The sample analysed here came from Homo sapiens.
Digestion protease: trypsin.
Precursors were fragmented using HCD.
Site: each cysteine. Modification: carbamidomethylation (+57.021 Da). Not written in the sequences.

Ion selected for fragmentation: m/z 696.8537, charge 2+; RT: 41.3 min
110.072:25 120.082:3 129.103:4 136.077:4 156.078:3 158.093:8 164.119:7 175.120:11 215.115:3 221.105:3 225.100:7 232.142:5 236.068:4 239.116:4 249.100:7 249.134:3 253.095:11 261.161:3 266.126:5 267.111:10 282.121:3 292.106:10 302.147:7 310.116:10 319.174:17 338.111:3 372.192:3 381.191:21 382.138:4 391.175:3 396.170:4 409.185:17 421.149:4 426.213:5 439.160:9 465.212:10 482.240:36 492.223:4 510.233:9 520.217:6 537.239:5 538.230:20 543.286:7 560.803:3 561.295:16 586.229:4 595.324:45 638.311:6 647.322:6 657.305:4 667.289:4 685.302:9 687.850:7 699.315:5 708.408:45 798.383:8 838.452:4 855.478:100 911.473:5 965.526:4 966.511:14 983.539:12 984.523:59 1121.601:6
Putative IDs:
1. VGDHQ(deam)FLLYSGR	0.99
Calculated mass: 1391.6834 Da
Share of listed intensity explained: 84%
Cleavages seen: 10 of 11
Source protein: Uncharacterized protein KIAA2013 (KIAA2013, Q8IYS2)
Taxon: Homo sapiens
Observed mass: 1391.693 Da
Residues whose order the peaks leave open: G2-D3
Ions assigned:
imm. H	110.07
imm. F	120.08
a2+	129.10
imm. Y	136.08
y1-NH3+	158.09
y1+	175.12
y2-NH3+	215.12
int. DH-CO	225.10
y2+	232.14
int. HQ(deam)-CO	239.12
int. DH	253.10
int. FL	261.16
int. HQ(deam)	267.11
y3-NH3+	302.15
int. GDH	310.12
y3+	319.17
a4+	381.19
int. DHQ(deam)	382.14
b4-H2O+	391.18
b4+	409.19
int. GDHQ(deam)	439.16
y4-NH3+	465.21
y4+	482.24
a5+	510.23
b5-H2O+	520.22
b5+	538.23
y9++	561.30
y5+	595.32
y11-H2O++	638.31
y11++	647.32
a6+	657.31
b6-H2O+	667.29
b6+	685.30
precursor-H2O++	687.85
y6+	708.41
b7+	798.38
y7-NH3+	838.45
y7+	855.48
b8+	911.47
y8-H2O+	966.51
y8+	984.52